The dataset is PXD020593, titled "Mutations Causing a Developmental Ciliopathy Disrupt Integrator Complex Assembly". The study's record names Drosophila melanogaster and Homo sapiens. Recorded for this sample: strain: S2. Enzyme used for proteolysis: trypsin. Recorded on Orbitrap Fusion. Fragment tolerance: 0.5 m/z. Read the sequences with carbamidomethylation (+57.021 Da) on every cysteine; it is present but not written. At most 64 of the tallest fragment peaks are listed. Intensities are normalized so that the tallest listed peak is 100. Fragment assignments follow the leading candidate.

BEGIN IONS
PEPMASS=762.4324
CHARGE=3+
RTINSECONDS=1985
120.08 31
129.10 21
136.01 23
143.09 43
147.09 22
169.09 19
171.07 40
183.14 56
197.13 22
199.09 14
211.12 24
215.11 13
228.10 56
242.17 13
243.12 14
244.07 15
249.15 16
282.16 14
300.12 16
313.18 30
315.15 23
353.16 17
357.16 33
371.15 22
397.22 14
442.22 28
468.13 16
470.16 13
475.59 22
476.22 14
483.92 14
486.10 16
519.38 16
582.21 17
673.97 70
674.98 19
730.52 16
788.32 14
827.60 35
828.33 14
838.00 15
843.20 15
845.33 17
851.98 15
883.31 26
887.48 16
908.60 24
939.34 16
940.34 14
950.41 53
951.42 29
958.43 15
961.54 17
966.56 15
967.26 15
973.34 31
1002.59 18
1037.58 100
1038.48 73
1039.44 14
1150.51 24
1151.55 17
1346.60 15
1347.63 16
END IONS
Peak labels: 950.41 y8+, 1037.58 y9+, 1150.51 y10+, 1346.60 y12+, 673.97 y12++, 730.52 y13++, 788.32 y14++, 851.98 y15++, 908.60 y16++, 973.34 y17++, 171.07 b2+, 228.10 b3+, 470.16 b5+, 939.34 b9+, 143.09 a2+, 313.18 a4+, 442.22 a5+, 951.42 y8+ isotope, 1038.48 y9+ isotope, 1151.55 y10+ isotope, 1347.63 y12+ isotope
Plausible peptides:
#1 VAGIELQDLPVISPLSHEVLR: high
Modifications: none; Formula: C103H173N27O31; Error: -1.6 ppm; Protein match: Uncharacterized protein DmX (Rbcn-3A, Q24593); Species: Drosophila melanogaster; Residues whose order the peaks leave open: V1-A2, P10-V11, P14-R21